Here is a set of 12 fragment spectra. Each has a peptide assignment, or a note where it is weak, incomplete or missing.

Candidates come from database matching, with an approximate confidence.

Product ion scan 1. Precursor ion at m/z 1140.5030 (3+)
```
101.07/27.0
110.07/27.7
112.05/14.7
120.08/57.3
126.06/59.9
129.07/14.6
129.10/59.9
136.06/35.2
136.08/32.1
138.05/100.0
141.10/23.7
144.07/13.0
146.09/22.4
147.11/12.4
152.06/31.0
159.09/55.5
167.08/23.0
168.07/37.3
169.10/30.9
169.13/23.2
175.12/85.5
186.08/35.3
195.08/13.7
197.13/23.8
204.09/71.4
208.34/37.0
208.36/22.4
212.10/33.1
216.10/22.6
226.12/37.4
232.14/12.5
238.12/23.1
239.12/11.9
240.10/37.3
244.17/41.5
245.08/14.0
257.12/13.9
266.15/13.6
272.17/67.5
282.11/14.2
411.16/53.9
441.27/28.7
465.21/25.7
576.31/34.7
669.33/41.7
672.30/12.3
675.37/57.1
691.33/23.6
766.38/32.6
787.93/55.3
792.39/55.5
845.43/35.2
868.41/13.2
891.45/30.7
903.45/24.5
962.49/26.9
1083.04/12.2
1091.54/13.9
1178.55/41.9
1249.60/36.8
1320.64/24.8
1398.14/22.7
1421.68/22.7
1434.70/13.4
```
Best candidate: QQNGVGDEDDVDMLDDGS[Phospho]VPNQEPLRPVSGR picked at isotope +1
Probability correct: 0.55
Fragment matches: 175.12 y1, 232.14 y2, 441.27 y8 2+, 675.37 y12 2+, 257.12 b2, 787.93 y15-H3PO4 2+, 845.43 y16-H3PO4 2+, 239.12 b2-H2O, 240.10 b2-NH3, 411.16 b4-NH3, 101.07 a1

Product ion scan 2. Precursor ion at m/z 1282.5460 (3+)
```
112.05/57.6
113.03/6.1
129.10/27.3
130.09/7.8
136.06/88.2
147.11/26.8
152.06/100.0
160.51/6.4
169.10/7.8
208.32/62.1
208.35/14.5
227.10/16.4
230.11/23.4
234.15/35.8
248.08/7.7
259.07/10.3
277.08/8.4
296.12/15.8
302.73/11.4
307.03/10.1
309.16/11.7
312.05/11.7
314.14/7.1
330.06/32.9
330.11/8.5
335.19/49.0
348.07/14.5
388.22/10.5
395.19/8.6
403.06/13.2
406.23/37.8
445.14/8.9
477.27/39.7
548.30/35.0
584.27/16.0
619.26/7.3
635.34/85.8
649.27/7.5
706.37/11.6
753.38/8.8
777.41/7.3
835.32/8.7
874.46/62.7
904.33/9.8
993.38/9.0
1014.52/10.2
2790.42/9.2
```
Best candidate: SDVEM[Oxidation]ADASAAQTPAPESAAQTQQTDDAS[Phospho]PAASAAATSK picked at isotope +1
Probability correct: 0.85
Chemical formula: C150H243N44O70PS
Source protein: PWWP domain-containing protein (crf4-3, Q7SH45)
Fragment matches: 147.11 y1, 234.15 y2, 335.19 y3, 406.23 y4, 477.27 y5, 548.30 y6, 635.34 y7, 706.37 y8, 777.41 y9, 874.46 y10, 835.32 b8, 993.38 b10, 129.10 y1-H2O, 130.09 y1-NH3, 388.22 y4-H2O, 1014.52 y12-H3PO4, 904.33 b9-H2O, 169.10 internal PA, 227.10 internal PE, 230.11 internal QT, 296.12 internal PES-H2O, 314.14 internal PES, 395.19 internal PAPE, 584.27 internal PESAAQ

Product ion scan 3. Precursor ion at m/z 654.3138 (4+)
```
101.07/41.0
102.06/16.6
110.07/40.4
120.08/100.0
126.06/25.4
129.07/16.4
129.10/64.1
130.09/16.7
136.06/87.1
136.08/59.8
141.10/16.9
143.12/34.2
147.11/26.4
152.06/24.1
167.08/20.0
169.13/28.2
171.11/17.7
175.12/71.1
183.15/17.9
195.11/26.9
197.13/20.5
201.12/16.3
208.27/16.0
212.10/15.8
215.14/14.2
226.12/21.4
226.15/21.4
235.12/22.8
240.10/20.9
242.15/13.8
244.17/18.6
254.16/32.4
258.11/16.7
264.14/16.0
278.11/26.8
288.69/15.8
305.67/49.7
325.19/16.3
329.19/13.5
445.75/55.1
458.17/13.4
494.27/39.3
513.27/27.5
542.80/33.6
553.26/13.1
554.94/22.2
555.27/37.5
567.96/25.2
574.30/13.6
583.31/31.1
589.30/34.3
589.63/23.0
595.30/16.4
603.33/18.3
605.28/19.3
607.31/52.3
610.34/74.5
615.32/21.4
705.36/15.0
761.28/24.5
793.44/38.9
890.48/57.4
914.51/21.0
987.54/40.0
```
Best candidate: HPPQT[Phospho]PSGPSRPDTSSPPVPPSGPR picked at isotope +2
Probability correct: 0.35
Fragment matches: 175.12 y1, 329.19 y3, 513.27 y5, 610.34 y6, 305.67 y6 2+, 235.12 b2, 254.16 y2-H2O, 101.07 Imm-Q, 110.07 Imm-H

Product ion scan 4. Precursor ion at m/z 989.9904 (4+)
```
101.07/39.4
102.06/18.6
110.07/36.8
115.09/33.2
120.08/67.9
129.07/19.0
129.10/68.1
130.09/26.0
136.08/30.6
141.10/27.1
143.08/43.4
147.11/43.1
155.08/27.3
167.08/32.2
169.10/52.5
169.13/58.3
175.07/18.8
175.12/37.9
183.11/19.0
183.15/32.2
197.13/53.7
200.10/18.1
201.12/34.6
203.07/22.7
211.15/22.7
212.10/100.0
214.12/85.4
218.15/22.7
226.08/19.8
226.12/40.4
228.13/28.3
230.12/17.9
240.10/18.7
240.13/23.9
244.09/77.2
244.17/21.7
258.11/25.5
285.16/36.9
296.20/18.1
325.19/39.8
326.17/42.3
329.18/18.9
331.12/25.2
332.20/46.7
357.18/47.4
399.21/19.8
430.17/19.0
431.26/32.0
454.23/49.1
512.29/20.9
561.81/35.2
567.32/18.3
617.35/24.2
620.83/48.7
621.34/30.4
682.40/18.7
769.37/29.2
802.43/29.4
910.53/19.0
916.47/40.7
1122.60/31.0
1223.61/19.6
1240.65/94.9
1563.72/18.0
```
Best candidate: SSS[Phospho]ILQVYHEPLEPVEQLSDQAALPNLNANWVNAK picked at isotope +2
Probability correct: 0.65
Competing matches: SSSILQVY[Phospho]HEPLEPVEQLSDQAALPNLNANWVNAK picked at isotope +2 0.15
Fragment matches, assuming the first: 147.11 y1, 218.15 y2, 332.20 y3, 431.26 y4, 617.35 y5, 802.43 y7, 916.47 y8, 1240.65 y11, 620.83 y11 2+, 175.07 b2, 1563.72 b13, 129.10 y1-H2O, 130.09 y1-NH3, 201.12 y2-NH3, 244.09 b3-H3PO4, 357.18 b4-H3PO4, 1223.61 b11-H3PO4, 285.16 internal VNA, 325.19 internal LPN, 326.17 internal EPV, 329.18 internal QLS, 331.12 internal SDQ, 430.17 internal YHE, 454.23 internal PVEQ, 567.32 internal PVEQL, 101.07 Imm-Q, 102.06 Imm-E, 110.07 Imm-H, 136.08 Imm-Y

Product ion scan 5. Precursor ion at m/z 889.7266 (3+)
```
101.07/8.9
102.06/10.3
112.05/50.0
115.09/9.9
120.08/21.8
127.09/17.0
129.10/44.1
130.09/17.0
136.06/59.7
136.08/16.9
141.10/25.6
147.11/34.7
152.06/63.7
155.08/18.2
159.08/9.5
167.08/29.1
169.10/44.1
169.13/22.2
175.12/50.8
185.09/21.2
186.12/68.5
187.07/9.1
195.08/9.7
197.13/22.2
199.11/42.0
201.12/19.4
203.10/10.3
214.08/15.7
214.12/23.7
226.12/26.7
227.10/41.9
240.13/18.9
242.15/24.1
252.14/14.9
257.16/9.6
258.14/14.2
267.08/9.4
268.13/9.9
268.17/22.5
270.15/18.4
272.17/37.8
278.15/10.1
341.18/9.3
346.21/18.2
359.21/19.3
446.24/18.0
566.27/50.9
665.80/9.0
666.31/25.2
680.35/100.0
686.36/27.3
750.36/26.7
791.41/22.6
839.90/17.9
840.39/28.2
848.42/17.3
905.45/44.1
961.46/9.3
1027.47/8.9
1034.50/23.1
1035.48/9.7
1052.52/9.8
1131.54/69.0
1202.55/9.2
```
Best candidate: VS[Phospho]PTSTGHQEGTTTAPEGGGTTWAQK picked at isotope +1
Probability correct: 0.80
Fragment matches: 147.11 y1, 346.21 y3, 791.41 y7, 848.42 y8, 905.45 y9, 1034.50 y10, 1131.54 y11, 566.27 y11 2+, 267.08 b2, 129.10 y1-H2O, 130.09 y1-NH3, 257.16 y2-H2O, 258.14 y2-NH3, 169.10 b2-H3PO4, 252.14 internal TAP-H2O, 270.15 internal TAP, 101.07 Imm-Q, 102.06 Imm-E

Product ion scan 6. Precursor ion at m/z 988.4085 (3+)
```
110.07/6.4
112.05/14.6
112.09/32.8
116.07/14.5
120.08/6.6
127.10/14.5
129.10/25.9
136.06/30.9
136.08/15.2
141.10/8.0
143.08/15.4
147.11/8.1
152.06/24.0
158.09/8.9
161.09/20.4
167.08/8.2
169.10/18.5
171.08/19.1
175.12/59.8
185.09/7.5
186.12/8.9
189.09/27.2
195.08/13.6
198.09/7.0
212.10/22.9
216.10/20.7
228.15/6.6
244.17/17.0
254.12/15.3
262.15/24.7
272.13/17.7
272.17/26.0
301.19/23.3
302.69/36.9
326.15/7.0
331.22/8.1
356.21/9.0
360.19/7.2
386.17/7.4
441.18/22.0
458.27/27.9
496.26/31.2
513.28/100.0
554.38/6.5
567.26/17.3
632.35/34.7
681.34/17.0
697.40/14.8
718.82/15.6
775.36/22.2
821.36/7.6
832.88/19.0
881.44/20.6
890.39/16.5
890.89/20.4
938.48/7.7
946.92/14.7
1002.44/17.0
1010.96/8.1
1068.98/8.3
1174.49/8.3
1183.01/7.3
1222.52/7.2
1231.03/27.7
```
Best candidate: TSTNPNNDQLDDLSTDSS[Phospho]EEMGAERR picked at isotope +1
Probability correct: 0.45
Competing matches: TSTNPNNDQLDDLSTDS[Phospho]SEEMGAERR picked at isotope +1 0.40; TSTNPNNDQLDDLS[Phospho]TDSSEEMGAERR picked at isotope +1 0.10; TSTNPNNDQLDDLST[Phospho]DSSEEMGAERR picked at isotope +1 0.05
Source protein: AP-3 complex subunit delta (NCU04652, Q1K6G3)
Fragment matches, assuming the first: 175.12 y1, 331.22 y2, 360.19 y6 2+, 1174.49 y20 2+, 189.09 b2, 158.09 y1-NH3, 567.26 y10-H3PO4 2+, 718.82 y13-H3PO4 2+, 775.36 y14-H3PO4 2+, 832.88 y15-H3PO4 2+, 890.39 y16-H3PO4 2+, 946.92 y17-H3PO4 2+, 1010.96 y18-H3PO4 2+, 1222.52 y21-H2O 2+, 1231.03 y22-H3PO4 2+, 171.08 b2-H2O, 272.13 b3-H2O, 386.17 b4-H2O, 161.09 a2, 326.15 internal NPN, 441.18 internal PNND, 112.09 Imm-R-NH3, 890.89 y16-H3PO4 2+ 13C

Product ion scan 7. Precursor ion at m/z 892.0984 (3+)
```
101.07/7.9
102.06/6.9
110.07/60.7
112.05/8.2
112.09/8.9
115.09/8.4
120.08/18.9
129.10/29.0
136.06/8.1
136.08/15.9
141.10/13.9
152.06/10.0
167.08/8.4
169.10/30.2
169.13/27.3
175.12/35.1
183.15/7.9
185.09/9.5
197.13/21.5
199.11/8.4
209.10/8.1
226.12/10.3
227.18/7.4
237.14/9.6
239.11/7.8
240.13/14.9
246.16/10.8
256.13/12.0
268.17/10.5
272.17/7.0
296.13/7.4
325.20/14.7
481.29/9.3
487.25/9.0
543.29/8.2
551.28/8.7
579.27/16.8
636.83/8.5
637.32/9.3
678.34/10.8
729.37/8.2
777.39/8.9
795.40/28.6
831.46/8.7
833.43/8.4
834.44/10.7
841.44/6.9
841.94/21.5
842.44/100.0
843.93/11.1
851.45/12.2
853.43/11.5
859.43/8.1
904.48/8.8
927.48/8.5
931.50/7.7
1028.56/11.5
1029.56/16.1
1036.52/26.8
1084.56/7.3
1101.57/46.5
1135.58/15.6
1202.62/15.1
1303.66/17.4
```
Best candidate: RVS[Phospho]GVPAGAGSDVHTTPTSASNLQQR picked at isotope +1
Probability correct: 0.90
Chemical formula: C106H178N37O42P
Source protein: Histone deacetylase HosB (hda-4, Q7S8C9)
Fragment matches: 175.12 y1, 1101.57 y10, 1202.62 y11, 1303.66 y12, 579.27 b5, 120.08 b2-NH3 2+, 325.20 b3-H3PO4, 481.29 b5-H3PO4, 1036.52 b12-H3PO4, 1135.58 b13-H3PO4, 636.83 b14-H3PO4 2+, 226.12 internal PAG, 268.17 internal VPA, 101.07 Imm-Q, 110.07 Imm-H, 112.09 Imm-R-NH3, 637.32 b14-H3PO4 2+ 13C

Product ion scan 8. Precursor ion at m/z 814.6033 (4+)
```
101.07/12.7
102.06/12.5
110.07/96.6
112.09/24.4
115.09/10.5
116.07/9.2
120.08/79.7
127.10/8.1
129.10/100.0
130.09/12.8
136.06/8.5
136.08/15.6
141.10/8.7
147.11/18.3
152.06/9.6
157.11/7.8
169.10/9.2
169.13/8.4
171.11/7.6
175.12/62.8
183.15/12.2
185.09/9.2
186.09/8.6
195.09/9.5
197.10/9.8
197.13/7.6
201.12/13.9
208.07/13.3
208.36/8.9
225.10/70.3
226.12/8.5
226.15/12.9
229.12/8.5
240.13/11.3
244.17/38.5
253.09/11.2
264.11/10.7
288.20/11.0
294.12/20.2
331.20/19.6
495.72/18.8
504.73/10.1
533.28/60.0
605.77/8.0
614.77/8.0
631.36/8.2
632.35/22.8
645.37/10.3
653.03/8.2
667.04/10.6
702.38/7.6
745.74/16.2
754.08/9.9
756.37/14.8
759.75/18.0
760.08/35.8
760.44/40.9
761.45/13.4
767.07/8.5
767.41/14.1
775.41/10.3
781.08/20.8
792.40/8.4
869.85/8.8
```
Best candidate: T[Phospho]TSREAQHDYGMVNGSGHDADIEDQKSPK picked at isotope +2
Probability correct: 0.45
Competing matches: TT[Phospho]SREAQHDYGMVNGSGHDADIEDQKSPK picked at isotope +2 0.30; TTS[Phospho]REAQHDYGMVNGSGHDADIEDQKSPK picked at isotope +2 0.15
Source protein: Sulfate transporter (NCU02632, Q7SDH8)
Fragment matches, assuming the first: 147.11 y1, 244.17 y2, 331.20 y3, 702.38 y6, 129.10 y1-H2O, 130.09 y1-NH3, 226.15 y2-H2O, 185.09 b2-H3PO4, 756.37 b7-H3PO4, 504.73 b9-H3PO4 2+, 614.77 b11-H3PO4 2+, 101.07 Imm-Q, 102.06 Imm-E, 110.07 Imm-H, 112.09 Imm-R-NH3, 136.08 Imm-Y

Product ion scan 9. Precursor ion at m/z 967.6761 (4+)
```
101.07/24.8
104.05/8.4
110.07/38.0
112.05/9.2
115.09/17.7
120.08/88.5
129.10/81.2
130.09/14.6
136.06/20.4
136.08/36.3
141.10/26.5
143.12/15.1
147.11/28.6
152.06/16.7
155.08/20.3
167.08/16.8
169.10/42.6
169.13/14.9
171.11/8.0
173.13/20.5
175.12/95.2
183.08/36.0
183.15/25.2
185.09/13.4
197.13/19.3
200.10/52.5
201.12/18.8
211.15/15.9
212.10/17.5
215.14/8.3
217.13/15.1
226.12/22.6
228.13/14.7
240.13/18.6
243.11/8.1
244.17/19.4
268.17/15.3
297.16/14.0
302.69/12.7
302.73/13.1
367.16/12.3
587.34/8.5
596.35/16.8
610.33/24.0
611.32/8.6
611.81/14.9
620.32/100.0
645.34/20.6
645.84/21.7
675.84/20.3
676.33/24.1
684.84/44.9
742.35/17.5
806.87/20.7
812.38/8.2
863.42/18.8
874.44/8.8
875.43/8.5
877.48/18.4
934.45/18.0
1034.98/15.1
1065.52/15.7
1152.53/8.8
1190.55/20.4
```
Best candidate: AQNGS[Phospho]DGTNYTRHSLDTNQIEDEPPMGGGRPSIDR picked at isotope +2
Probability correct: 0.15
Competing matches: AQN[Deamidated]GS[Phospho]DGTNYTRHSLDTNQIEDEPPMGGGRPSIDR picked at isotope +1 0.10; AQNGSDGTNYTRHS[Phospho]LDTNQIEDEPPMGGGRPSIDR picked at isotope +2 0.10; AQNGSDGTNY[Phospho]TRHSLDTNQIEDEPPMGGGRPSIDR picked at isotope +2 0.10
Fragment matches, assuming the first: 175.12 y1, 620.32 y12 2+, 684.84 y13 2+, 742.35 y14 2+, 806.87 y15 2+, 863.42 y16 2+, 1034.98 y19 2+, 200.10 b2, 611.32 y12-H2O 2+, 611.81 y12-NH3 2+, 675.84 y13-H2O 2+, 676.33 y13-NH3 2+, 183.08 b2-NH3, 101.07 Imm-Q, 104.05 Imm-M, 110.07 Imm-H, 136.08 Imm-Y

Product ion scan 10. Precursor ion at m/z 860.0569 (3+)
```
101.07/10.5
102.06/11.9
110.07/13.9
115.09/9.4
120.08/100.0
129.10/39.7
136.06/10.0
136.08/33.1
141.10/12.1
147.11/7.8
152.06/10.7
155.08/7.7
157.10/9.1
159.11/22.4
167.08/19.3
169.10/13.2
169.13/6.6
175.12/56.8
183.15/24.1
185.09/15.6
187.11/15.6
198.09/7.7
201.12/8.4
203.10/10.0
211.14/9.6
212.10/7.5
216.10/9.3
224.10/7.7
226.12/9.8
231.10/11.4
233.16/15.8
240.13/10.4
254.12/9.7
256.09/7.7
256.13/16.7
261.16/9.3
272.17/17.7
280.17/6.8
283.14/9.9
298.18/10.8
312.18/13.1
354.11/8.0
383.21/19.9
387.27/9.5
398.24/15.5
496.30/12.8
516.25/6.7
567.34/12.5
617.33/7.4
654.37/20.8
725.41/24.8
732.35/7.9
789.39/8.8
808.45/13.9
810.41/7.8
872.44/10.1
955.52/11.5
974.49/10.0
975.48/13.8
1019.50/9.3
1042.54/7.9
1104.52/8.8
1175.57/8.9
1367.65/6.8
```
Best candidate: SVS[Phospho]PSTFQSPISSSSFM[Oxidation]ASALAHR
Probability correct: 0.75
Competing matches: SVSPSTFQS[Phospho]PISSSSFM[Oxidation]ASALAHR 0.15
Source protein: 2-oxoglutarate reductase (NCU01439, Q7RWH3)
Fragment matches, assuming the first: 175.12 y1, 312.18 y2, 383.21 y3, 496.30 y4, 567.34 y5, 654.37 y6, 725.41 y7, 872.44 y8, 1019.50 y9, 1367.65 y13, 789.39 y15 2+, 187.11 b2, 354.11 b3, 808.45 y8-CH4SO, 955.52 y9-CH4SO, 1175.57 y11-H2O, 732.35 y14-NH3 2+, 1104.52 y21-NH3 2+, 169.10 b2-H2O, 256.13 b3-H3PO4, 159.11 a2, 157.10 internal PS-CO, 167.08 internal PS-H2O, 183.15 internal PI-CO, 185.09 internal PS, 198.09 internal QS-H2O, 201.12 internal IS, 211.14 internal PI, 216.10 internal QS, 280.17 internal SPI-H2O, 298.18 internal SPI, 101.07 Imm-Q, 110.07 Imm-H, 120.08 Imm-F

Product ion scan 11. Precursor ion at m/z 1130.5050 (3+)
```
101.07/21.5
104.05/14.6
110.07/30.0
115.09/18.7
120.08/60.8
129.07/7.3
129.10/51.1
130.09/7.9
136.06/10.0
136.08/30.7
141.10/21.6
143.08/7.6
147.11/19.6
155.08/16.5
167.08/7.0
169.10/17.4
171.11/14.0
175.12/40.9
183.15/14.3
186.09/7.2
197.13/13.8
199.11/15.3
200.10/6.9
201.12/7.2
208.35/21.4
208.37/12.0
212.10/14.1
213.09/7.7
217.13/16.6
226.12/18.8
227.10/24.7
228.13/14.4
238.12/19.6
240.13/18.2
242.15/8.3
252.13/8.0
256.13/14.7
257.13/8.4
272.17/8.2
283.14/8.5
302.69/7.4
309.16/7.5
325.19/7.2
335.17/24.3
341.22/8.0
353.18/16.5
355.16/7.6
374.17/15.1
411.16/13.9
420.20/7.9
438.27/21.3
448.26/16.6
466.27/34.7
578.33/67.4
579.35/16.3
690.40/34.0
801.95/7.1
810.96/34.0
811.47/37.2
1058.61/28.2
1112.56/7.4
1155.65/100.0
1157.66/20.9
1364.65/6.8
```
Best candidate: NMS[Phospho]DTEDDM[Oxidation]KMPEFPPGTLPPTGLPGTFLR picked at isotope +2
Probability correct: 0.15
Competing matches: NMS[Phospho]DTEDDMKM[Oxidation]PEFPPGTLPPTGLPGTFLR picked at isotope +2 0.15; NMSDT[Phospho]EDDM[Oxidation]KMPEFPPGTLPPTGLPGTFLR picked at isotope +2 0.10; NM[Oxidation]S[Phospho]DTEDDMKMPEFPPGTLPPTGLPGTFLR picked at isotope +2 0.10
Fragment matches, assuming the first: 175.12 y1, 690.40 y6, 1058.61 y10, 1155.65 y11, 578.33 y11 2+, 810.96 y16 2+, 238.12 internal PGT-H2O, 252.13 internal PPG, 256.13 internal PGT, 325.19 internal GLPG, 353.18 internal PPGT, 374.17 internal PEF, 466.27 internal PPGTL, 104.05 Imm-M, 120.08 Imm-F

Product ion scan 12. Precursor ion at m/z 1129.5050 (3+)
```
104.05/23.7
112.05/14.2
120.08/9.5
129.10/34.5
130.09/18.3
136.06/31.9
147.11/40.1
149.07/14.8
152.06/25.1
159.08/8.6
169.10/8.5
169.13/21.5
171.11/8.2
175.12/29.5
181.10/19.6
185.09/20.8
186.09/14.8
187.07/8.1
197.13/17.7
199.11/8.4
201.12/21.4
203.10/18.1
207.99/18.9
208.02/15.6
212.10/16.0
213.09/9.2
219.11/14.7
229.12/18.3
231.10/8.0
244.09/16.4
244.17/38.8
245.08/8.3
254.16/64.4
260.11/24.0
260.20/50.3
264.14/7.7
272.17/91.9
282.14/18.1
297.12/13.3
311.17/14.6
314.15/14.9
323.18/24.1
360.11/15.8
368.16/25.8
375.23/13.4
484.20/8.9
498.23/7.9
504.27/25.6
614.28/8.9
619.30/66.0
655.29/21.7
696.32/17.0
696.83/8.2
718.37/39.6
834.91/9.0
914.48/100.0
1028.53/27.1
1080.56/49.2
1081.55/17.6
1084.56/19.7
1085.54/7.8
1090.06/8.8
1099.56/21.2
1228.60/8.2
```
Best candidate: MQGGAATGSGSSVGDAGDLGT[Phospho]PTTEANPVVDEDLK picked at isotope +2
Probability correct: 0.35
Competing matches: MQGGAAT[Phospho]GSGSSVGDAGDLGTPTTEANPVVDEDLK picked at isotope +2 0.10; MQGGAATGS[Phospho]GSSVGDAGDLGTPTTEANPVVDEDLK picked at isotope +2 0.10; MQGGAATGSGSSVGDAGDLGTPT[Phospho]TEANPVVDEDLK picked at isotope +2 0.10
Fragment matches, assuming the first: 147.11 y1, 260.20 y2, 375.23 y3, 504.27 y4, 619.30 y5, 718.37 y6, 914.48 y8, 1028.53 y9, 1099.56 y10, 1228.60 y11, 260.11 b2, 129.10 y1-H2O, 130.09 y1-NH3, 1081.55 y10-H2O, 186.09 internal GGA, 244.09 internal GDA, 311.17 internal NPV, 314.15 internal QGGA, 360.11 internal DED, 614.28 internal PTTEAN, 655.29 internal PVVDED, 104.05 Imm-M

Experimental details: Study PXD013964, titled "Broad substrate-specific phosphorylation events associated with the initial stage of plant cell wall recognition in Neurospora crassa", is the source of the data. The sample was taken from Neurospora crassa. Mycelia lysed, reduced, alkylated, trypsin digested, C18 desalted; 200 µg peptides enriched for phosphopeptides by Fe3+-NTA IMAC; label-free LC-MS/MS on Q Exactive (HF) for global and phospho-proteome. Digestion: trypsin.